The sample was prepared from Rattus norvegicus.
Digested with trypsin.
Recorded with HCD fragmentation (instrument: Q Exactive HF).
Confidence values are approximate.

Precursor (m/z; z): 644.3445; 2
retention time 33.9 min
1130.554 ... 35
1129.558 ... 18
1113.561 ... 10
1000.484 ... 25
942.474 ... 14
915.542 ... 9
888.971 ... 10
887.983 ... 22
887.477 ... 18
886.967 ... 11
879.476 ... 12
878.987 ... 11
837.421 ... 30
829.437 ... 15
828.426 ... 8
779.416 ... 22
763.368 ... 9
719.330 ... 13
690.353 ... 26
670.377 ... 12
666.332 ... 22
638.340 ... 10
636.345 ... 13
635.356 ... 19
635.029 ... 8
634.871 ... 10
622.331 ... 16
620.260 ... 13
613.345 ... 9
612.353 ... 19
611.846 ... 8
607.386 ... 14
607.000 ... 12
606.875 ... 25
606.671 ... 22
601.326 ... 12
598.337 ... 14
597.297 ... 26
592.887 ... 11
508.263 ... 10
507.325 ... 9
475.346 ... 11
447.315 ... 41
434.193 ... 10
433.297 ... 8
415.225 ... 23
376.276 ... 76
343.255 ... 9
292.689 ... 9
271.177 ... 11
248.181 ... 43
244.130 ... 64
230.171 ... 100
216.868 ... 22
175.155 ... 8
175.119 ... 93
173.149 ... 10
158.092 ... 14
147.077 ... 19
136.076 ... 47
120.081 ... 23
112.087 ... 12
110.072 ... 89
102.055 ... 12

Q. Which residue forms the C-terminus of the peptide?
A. That is arginine (R).

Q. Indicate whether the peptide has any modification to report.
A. Yes. Present: a TMT 6/10/11-plex tag on the N-terminus.

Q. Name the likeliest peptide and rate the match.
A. [TMT6plex]-TETEFYLR (0.99)

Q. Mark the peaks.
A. 102.055 E immonium; 112.087 R-NH3 immonium; 120.081 F immonium; 136.076 Y immonium; 158.092 y1-NH3; 175.119 y1; 230.171 whole tag; 271.177 y2-NH3; 598.337 y4; 690.353 b4; 828.426 y6; 837.421 b5; 1000.484 b6; 1113.561 b7

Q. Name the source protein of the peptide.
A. Beta-mannosidase (Manba, Q4FZV0), residues 632 to 639.

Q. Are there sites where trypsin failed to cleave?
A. The peptide contains none.

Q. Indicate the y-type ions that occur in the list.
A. y1, y4 and y6.

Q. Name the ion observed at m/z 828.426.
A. The ion observed at m/z 828.426 is y6. It represents the last 6 residues (TEFYLR), charge 1+.